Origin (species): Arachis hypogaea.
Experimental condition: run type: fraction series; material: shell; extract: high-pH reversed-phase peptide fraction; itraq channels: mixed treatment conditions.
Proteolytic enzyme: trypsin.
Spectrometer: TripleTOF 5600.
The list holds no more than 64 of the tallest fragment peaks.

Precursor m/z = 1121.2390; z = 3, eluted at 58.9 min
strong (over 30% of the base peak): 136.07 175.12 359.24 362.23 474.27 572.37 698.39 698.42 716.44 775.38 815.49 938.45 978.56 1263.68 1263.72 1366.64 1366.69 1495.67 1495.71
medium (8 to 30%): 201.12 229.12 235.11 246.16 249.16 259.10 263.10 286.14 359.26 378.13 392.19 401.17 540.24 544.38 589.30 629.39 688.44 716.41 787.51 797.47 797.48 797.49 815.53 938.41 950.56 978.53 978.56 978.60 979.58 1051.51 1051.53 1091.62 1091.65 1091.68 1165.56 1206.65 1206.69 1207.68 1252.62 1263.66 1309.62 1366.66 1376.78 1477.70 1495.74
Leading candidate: [iTRAQ8plex]-GPLGSVYLDGIDFDIEGGSNLYWDDLAR [secure]
Calculated monoisotopic mass: 3360.6457 Da
Mass error: +14.7 ppm
Backbone bonds with an ion: 23 of 27
Protein match: Acidic endochitinase (DS421_19g668200, A0A6B9VCC1)
Neutral mass: 3360.695 Da
Order taken from the database: P2-L3, D12-I15
Ion assignments:
- Y immonium, 136.07
- y1, 175.12
- y4-NH3++, 229.12
- int. DF-CO, 235.11
- y2, 246.16
- int. DF, 263.10
- y5-H2O++, 286.14
- y3, 359.24
- b1, 362.23
- int. DFD, 378.13
- int. DGID, 401.17
- y4, 474.27
- a3, 544.38
- b3, 572.37
- y5, 589.30
- b4, 629.39
- a5, 688.44
- b5-H2O, 698.42
- b5, 716.44
- y6, 775.38
- b6-H2O, 797.48
- b6, 815.49
- y7, 938.45
- a7, 950.56
- b7, 978.56
- y8, 1051.51
- b8, 1091.65
- y9, 1165.56
- b9, 1206.65
- y10, 1252.62
- b10, 1263.68
- y11, 1309.62
- y12, 1366.64
- b11, 1376.78
- y13, 1495.67